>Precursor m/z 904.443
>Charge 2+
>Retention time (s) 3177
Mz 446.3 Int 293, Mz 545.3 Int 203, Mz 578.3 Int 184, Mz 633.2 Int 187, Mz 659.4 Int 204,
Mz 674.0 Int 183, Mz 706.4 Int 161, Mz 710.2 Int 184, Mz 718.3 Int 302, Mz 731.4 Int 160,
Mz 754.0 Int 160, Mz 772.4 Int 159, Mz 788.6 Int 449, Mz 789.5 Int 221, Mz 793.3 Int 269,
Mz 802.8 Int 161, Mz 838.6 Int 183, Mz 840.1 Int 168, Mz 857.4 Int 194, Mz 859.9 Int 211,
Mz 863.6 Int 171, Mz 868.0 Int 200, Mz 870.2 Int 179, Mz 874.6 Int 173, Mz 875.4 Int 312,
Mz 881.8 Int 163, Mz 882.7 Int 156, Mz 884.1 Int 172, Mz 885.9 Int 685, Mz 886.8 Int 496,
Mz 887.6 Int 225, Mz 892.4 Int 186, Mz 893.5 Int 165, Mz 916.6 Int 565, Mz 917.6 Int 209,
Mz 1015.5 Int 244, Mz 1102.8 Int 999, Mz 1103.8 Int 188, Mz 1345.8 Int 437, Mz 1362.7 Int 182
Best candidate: YDALNESVQENVSAIR (0.99)
Molecular formula: C76H122N22O29
Monoisotopic mass: 1806.8748 Da
Bond coverage: 8 of 15
Species: Butyrivibrio fibrisolvens
Labelled peaks: 446.3 -> y(4), 545.3 -> y(5), 659.4 -> y(6), 706.4 -> b(6), 788.6 -> y(7), 789.5 -> y(7) iso1, 793.3 -> b(7), 874.6 -> b(8)-H2O, 875.4 -> b(8)-NH3, 892.4 -> b(8), 916.6 -> y(8), 917.6 -> y(8) iso1, 1015.5 -> y(9), 1102.8 -> y(10), 1103.8 -> y(10) iso1, 1345.8 -> y(12), 1362.7 -> b(12)

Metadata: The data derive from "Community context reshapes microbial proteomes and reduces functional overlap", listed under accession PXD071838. Seven gut bacterial species were grown in YCFA medium with wheat straw fiber or fructose as single cultures, pairwise cultures and four-member consortia to test how community partners reshape each species' proteome. Cell pellets and culture supernatants were profiled by GeLC-MS/MS or fractionated shotgun proteomics. Digestion: trypsin. The spectra were recorded with CID fragmentation. The fragment scans are low resolution (about ±0.5 m/z).